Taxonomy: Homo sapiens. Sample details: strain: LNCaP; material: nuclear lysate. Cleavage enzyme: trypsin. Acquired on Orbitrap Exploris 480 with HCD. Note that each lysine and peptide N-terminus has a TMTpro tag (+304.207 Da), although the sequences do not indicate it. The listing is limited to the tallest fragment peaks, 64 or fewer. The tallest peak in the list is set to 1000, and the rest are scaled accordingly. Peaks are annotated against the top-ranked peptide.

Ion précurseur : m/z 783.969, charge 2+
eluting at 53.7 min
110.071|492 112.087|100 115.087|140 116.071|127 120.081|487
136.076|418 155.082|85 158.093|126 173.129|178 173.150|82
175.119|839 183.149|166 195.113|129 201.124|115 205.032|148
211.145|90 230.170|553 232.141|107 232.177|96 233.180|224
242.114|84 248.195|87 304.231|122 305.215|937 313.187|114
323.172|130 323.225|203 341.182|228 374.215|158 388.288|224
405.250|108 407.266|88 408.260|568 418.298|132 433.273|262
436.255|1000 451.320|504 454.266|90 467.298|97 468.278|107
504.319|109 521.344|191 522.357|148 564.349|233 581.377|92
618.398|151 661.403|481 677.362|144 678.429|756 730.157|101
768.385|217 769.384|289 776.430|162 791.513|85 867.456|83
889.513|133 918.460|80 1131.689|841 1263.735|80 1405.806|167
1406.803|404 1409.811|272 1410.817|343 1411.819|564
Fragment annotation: 175.119 [y1], 581.377 [y5], 678.429 [y6], 791.513 [y7], 1131.689 [y11], 436.255 [b1], 677.362 [b4], 776.430 [b5], 889.513 [b6], 158.093 [y1-NH3], 467.298 [y4-NH3], 564.349 [y5-NH3], 661.403 [y6-NH3], 408.260 [a1], 242.114 [int(PGS)], 341.182 [int(PGSV)], 405.250 [int(IPPP)], 407.266 [int(VIPP)], 454.266 [int(PGSVI)], 504.319 [int(PPPLV)], 112.087 [R-NH3 immonium], 305.215 [intact tag]
Peptide candidates:
1. MPGSVIPPPLVR (almost certain, 99%)
Elemental formula: C66[13C]7H124N16[15N]2O17S; Monoisotopic mass: 1565.9288 Da; Matched intensity: 45%; Bond coverage: 6 of 11; Protein's organism: Homo sapiens